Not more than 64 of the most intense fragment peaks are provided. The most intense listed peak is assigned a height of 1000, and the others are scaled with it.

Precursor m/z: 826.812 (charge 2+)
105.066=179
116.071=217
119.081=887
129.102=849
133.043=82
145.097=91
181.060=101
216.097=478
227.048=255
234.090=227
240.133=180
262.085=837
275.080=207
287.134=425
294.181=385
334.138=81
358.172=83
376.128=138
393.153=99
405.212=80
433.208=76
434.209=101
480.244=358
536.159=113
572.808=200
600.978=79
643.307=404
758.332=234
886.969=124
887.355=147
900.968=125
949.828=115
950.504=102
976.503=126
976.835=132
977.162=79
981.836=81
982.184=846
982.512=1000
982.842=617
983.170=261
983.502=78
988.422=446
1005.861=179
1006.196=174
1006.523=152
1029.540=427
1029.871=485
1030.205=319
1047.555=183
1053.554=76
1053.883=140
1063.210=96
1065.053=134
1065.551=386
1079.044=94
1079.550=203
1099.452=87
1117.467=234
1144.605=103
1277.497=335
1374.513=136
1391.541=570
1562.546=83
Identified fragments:
y2: 294.181
y4: 480.244
y5: 643.307
y6: 758.332
y8: 988.422
y9: 1117.467
y10: 1277.497
y11: 1391.541
b2: 262.085
b3: 376.128
b4: 536.159
y3-H2O: 405.212
y9-H2O: 1099.452
y11-NH3: 1374.513
a2: 234.090
immonium C(cam): 133.043
Top hit: TC[Carbamidomethyl]NC[Carbamidomethyl]ETEDYGEKF (99%)
Modified residues: carbamidomethylation on C2 and carbamidomethylation on C4
Cleavages seen: 8 of 12
Protein: Heterogeneous nuclear ribonucleoprotein U (HNRNPU, Q00839)
Protein positions: 388-400
Taxon: Homo sapiens
Neutral mass: 1651.609 Da
Termini: one end was not made by the enzyme
Order not shown by the fragments: T1-C2, T6-E7, G10-E11, K12-F13

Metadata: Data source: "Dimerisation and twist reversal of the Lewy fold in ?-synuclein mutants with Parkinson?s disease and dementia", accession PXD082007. The sample analysed here came from Homo sapiens. Recorded for this sample: material: brain; extract: sarkosyl-insoluble fraction; method: label-free LC-MS/MS, Q Exactive Plus. Digest: trypsin. Precursors were fragmented using HCD.